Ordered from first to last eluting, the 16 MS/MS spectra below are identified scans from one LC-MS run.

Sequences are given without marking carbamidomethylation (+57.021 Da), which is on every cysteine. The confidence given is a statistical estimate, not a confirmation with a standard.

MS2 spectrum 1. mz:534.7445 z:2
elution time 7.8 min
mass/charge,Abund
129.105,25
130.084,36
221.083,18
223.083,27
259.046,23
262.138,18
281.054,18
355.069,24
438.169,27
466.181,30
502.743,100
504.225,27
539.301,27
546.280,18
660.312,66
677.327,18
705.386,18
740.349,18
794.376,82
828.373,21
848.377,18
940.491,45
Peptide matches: {"RAM(+15.99)EVGM(+15.99)DK": 0.90}
Fragment ions:
- y2, 262.138
- b4, 504.225
- b6, 660.312
- y1-NH3, 130.084
- y8-CH4SO, 848.377
- precursor-CH4SO 2+, 502.743

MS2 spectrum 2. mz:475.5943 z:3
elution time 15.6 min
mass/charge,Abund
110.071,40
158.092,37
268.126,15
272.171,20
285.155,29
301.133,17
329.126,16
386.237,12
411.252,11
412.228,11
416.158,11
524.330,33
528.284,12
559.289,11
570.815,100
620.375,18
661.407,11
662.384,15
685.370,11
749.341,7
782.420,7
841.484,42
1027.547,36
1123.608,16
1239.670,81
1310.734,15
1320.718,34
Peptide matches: {"NAVLADYHIRPR": 0.90}
Fragment ions:
- y2, 272.171
- y6, 841.484
- y8, 1027.547
- y9 2+, 570.815
- y11, 1310.734
- b3, 285.155
- y3-NH3, 411.252
- y4-NH3, 524.330
- y9-NH3, 1123.608
- b3-NH3, 268.126
- a2, 158.092
- internal DYH, 416.158
- immonium H, 110.071

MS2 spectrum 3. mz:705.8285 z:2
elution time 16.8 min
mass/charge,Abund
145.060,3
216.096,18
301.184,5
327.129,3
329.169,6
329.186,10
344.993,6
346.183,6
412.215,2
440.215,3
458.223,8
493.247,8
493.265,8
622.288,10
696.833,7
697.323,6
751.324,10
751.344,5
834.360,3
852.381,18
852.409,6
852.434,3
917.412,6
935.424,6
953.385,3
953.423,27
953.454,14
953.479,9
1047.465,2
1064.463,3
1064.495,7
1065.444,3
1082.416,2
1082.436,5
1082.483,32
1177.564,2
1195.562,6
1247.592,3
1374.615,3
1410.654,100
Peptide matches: {"SGALETTEEFGNR": 0.99}
Fragment ions:
- y3, 346.183
- y4, 493.247
- y5, 622.288
- y6, 751.344
- y7, 852.381
- y8, 953.423
- y9, 1082.483
- y10, 1195.562
- b2, 145.060
- b3, 216.096
- b4, 329.186
- b5, 458.223
- y7-H2O, 834.360
- y8-H2O, 935.424
- y9-H2O, 1064.463
- y9-NH3, 1065.444
- y10-H2O, 1177.564
- b5-H2O, 440.215
- b10-H2O, 1047.465
- a4, 301.184
- precursor-H2O 2+, 696.833
- precursor-NH3 2+, 697.323

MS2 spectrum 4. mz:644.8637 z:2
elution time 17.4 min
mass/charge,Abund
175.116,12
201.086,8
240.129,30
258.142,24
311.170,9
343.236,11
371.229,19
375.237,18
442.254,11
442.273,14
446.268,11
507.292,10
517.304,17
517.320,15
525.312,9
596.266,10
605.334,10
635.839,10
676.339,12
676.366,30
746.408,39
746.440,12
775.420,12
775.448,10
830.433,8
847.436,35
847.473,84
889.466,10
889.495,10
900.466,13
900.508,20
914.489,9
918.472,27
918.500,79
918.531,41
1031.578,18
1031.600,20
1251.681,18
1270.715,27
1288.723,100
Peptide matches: {"GSLLATTQAATVR": 0.99}
Fragment ions:
- y1, 175.116
- y3, 375.237
- y4, 446.268
- y5, 517.304
- y7, 746.408
- y8, 847.473
- y9, 918.500
- y10, 1031.578
- b3, 258.142
- b4, 371.229
- b5, 442.273
- b10, 914.489
- y8-NH3, 830.433
- y10-H2O 2+, 507.292
- b3-H2O, 240.129
- b6-H2O, 525.312
- precursor, 1288.723

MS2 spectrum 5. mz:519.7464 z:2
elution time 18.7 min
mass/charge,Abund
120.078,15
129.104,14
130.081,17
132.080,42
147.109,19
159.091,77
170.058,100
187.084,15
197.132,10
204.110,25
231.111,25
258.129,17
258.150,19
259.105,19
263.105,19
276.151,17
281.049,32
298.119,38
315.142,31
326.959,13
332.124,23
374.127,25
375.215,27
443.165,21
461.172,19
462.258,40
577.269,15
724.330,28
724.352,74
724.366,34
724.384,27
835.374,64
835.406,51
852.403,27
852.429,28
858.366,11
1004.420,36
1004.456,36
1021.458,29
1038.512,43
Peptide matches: {"WQFDSVEK": 0.99}
Fragment ions:
- y1, 147.109
- y2, 276.151
- y3, 375.215
- y4, 462.258
- y5, 577.269
- y6, 724.352
- y7, 852.403
- b2, 315.142
- y2-H2O, 258.150
- y7-NH3, 835.374
- b2-NH3, 298.119
- immonium F, 120.078
- immonium W, 159.091

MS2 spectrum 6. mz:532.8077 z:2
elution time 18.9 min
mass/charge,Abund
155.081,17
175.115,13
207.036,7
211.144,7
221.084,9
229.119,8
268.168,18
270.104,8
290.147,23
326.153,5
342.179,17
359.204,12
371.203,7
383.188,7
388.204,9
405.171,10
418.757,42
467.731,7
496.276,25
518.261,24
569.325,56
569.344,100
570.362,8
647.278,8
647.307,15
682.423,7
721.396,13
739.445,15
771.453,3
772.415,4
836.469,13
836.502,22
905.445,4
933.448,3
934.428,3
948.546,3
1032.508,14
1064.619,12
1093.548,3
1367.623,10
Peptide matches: {"LDPGLPLPSR": 0.99}
Fragment ions:
- y1, 175.115
- y3, 359.204
- y5, 569.344
- y6, 682.423
- y7, 739.445
- y8, 836.502
- y8 2+, 418.757
- b2, 229.119
- b4, 383.188
- b5, 496.276
- y3-NH3, 342.179
- internal PG, 155.081
- internal LP, 211.144

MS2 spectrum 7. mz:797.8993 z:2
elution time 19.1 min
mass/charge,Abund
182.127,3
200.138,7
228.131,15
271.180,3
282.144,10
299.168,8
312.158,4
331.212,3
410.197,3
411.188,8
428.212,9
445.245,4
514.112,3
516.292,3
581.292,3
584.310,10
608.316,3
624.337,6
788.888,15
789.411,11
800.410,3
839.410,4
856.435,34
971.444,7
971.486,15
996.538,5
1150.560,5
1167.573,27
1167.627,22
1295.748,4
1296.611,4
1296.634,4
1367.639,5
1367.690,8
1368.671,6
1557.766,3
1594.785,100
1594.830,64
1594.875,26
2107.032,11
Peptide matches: {"QVAEPVDGPWANGVR": 0.99}
Fragment ions:
- y3, 331.212
- y4, 445.245
- y5, 516.292
- y8, 856.435
- y9, 971.486
- y11, 1167.573
- y11 2+, 584.310
- y12, 1296.634
- y13, 1367.690
- b2, 228.131
- b3, 299.168
- b4, 428.212
- b6, 624.337
- b11, 1150.560
- y8-NH3, 839.410
- b3-NH3, 282.144
- b4-H2O, 410.197
- b4-NH3, 411.188
- a2, 200.138
- a3, 271.180
- precursor-H2O 2+, 788.888
- internal PVD, 312.158

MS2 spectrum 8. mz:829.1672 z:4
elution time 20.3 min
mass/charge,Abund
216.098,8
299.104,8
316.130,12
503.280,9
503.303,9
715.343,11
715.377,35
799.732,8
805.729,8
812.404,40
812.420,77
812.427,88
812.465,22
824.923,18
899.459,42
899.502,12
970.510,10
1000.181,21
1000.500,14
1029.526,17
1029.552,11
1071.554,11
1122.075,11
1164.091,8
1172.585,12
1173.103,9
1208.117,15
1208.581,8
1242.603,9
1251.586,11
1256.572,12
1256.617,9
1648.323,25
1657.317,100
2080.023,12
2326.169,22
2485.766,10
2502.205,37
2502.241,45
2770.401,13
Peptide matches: {"WELDGRPLSSDPVSRPVTSYTASPPDNTIR": 0.90}
Fragment ions:
- y4, 503.303
- y6, 715.377
- y7, 812.427
- y8, 899.459
- y9, 970.510
- y10, 1071.554
- y19 2+, 1029.526
- y26, 2770.401
- y28 3+, 1000.181
- b2, 316.130
- b11, 1256.572
- b19, 2080.023
- b20 2+, 1122.075
- b21 2+, 1172.585
- b22 2+, 1208.117
- b22 3+, 805.729
- b23, 2502.241
- b21-H2O, 2326.169
- b21-NH3 2+, 1164.091
- b23-H2O 2+, 1242.603
- precursor-NH3 4+, 824.923
- internal NT, 216.098

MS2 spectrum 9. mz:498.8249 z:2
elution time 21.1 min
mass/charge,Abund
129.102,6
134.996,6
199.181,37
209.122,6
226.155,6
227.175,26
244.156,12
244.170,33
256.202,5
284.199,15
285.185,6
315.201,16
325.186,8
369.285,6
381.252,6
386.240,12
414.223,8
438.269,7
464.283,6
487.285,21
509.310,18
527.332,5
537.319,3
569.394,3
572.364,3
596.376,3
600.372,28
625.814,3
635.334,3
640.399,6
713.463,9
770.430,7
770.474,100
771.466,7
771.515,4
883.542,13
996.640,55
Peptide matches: {"ILGLLTAAPK": 0.99}
Fragment ions:
- y2, 244.170
- y3, 315.201
- y4, 386.240
- y5, 487.285
- y6, 600.372
- y7, 713.463
- y8, 770.474
- b2, 227.175
- b3, 284.199
- y1-H2O, 129.102
- y2-H2O, 226.155
- a2, 199.181
- a3, 256.202
- precursor, 996.640

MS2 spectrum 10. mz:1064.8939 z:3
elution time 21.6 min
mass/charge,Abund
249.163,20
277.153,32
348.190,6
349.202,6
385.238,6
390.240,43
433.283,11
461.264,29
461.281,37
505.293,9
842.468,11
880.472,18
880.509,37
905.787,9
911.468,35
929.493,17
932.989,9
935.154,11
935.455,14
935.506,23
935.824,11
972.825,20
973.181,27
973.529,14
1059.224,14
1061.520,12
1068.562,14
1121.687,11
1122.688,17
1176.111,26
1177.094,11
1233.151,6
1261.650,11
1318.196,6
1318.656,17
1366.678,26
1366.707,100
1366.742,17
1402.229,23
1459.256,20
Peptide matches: {"YIIAPNGLSQGDVVESGANADIKPGNNLPLR": 0.90}
Fragment ions:
- y8, 880.509
- y10, 1121.687
- y18 2+, 932.989
- y21 2+, 1068.562
- y23 2+, 1176.111
- y26 2+, 1318.196
- y27 2+, 1366.707
- y28 2+, 1402.229
- y28 3+, 935.154
- b2, 277.153
- b3, 390.240
- b4, 461.281
- b8, 842.468
- b9, 929.493
- y19-H2O 2+, 973.529
- a2, 249.163
- a4, 433.283
- precursor-NH3 3+, 1059.224

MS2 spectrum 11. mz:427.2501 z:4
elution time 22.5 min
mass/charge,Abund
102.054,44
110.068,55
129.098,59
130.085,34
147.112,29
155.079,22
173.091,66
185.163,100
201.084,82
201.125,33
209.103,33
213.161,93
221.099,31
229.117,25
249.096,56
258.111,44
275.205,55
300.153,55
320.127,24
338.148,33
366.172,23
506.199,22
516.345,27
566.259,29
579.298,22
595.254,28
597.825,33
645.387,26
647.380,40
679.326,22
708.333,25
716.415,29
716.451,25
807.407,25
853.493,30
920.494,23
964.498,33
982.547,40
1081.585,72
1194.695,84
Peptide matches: {"AEVLVLVEHAEGALKK": 0.99}
Fragment ions:
- y1, 147.112
- y2, 275.205
- y5, 516.345
- y6, 645.387
- y7, 716.415
- y9, 982.547
- y10, 1081.585
- y11, 1194.695
- y12 2+, 647.380
- b2, 201.084
- b3, 300.153
- b8, 853.493
- y1-NH3, 130.085
- y9-H2O, 964.498
- a2, 173.091
- internal VEH, 366.172
- immonium E, 102.054
- immonium H, 110.068

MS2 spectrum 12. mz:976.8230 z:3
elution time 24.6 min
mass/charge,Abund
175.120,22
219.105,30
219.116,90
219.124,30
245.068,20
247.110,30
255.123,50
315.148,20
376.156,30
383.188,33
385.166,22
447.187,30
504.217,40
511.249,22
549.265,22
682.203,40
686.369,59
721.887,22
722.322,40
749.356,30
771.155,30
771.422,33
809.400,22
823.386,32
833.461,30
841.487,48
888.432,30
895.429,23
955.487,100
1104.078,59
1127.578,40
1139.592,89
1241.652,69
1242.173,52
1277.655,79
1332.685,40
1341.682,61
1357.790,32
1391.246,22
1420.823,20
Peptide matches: {"M(+15.99)VEAGFATVEDVDKAVVAGLSHPM(+15.99)GPLR": 0.90}
Fragment ions:
- y1, 175.120
- y6, 686.369
- y21 2+, 1104.078
- y22 2+, 1139.592
- y24 2+, 1241.652
- y26 2+, 1341.682
- b2, 247.110
- b3, 376.156
- b4, 447.187
- b5, 504.217
- b7, 722.322
- y13-NH3, 1332.685
- a2, 219.116

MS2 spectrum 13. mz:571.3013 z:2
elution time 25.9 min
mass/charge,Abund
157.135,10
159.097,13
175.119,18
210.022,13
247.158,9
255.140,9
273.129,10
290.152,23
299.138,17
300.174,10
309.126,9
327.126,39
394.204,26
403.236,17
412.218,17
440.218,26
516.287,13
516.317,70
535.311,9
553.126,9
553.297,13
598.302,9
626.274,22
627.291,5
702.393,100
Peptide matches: {"(-17.03)-QNTLWLLDR": 0.99}
Fragment ions:
- y1, 175.119
- y3, 403.236
- y4, 516.317
- y5, 702.393
- b3, 327.126
- b4, 440.218
- a3, 299.138
- a4, 412.218
- internal LW, 300.174

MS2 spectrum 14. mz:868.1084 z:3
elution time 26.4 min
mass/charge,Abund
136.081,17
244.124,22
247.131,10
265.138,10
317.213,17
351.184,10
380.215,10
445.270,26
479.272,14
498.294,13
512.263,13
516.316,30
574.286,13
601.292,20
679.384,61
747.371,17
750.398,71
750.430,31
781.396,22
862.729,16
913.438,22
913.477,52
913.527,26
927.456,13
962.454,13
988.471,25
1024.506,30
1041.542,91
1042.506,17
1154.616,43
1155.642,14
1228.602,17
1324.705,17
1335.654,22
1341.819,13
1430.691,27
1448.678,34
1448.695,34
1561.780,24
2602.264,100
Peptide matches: {"GTGTGINTVGFDASGLIQYAYAGAGLK": 0.90}
Fragment ions:
- y3, 317.213
- y5, 445.270
- y6, 516.316
- y7, 679.384
- y9, 913.477
- y10, 1041.542
- y11, 1154.616
- y13, 1324.705
- b7, 601.292
- b16, 1448.695
- b17, 1561.780
- y10-NH3, 1024.506
- b11-NH3, 988.471
- b16-H2O, 1430.691

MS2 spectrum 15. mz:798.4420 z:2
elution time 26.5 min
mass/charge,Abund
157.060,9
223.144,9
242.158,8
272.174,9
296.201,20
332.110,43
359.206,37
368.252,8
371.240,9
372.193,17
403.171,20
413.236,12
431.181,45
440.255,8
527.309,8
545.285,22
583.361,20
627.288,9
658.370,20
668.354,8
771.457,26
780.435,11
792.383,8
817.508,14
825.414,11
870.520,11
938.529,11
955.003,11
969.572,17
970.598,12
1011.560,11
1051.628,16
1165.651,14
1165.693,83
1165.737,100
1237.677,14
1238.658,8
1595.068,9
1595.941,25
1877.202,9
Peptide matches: {"SDEVPVVVLLWSPR": 0.99}
Fragment ions:
- y2, 272.174
- y3, 359.206
- y4, 545.285
- y5, 658.370
- y6, 771.457
- y7, 870.520
- y8, 969.572
- y10, 1165.693
- y10 2+, 583.361
- b3, 332.110
- b4, 431.181
- b6, 627.288
- b9, 938.529
- b11, 1237.677
- y9-NH3, 1051.628
- internal VPV, 296.201

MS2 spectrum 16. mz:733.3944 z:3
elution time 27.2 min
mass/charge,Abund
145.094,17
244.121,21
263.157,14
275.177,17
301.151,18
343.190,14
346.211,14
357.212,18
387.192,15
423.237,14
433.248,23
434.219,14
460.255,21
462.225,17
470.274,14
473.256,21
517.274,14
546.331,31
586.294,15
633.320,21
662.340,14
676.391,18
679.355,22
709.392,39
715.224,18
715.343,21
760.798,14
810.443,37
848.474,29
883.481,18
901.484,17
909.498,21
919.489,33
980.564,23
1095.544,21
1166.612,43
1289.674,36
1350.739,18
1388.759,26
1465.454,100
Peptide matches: {"TAAITGAYVALADAVTYLSAAGK": 0.90}
Fragment ions:
- y3, 275.177
- y4, 346.211
- y5, 433.248
- y6, 546.331
- y7, 709.392
- y8, 810.443
- y9, 909.498
- y10, 980.564
- y12, 1166.612
- y14, 1350.739
- b4, 357.212
- b10, 919.489
- b14, 1289.674
- b15, 1388.759
- b10-H2O, 901.484
- internal DAVT, 387.192

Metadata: The study checks expression of a recombinant fusion protein (MPB70 C-terminal region with the SARS-CoV-2 spike receptor-binding domain) in Mycobacterium bovis BCG. Culture filtrate and cell lysate of parental BCG and recombinant BCG 70C-RBD were separated by SDS-PAGE, and bands near 40 and 60 kDa were analysed by LC-MS/MS. Conditions of this sample: organism: Mycobacterium bovis BCG; medium: Sauton medium; extract: SDS-PAGE gel band, in-gel trypsin digest. Digestion enzyme: trypsin. Instrument | TripleTOF 5600.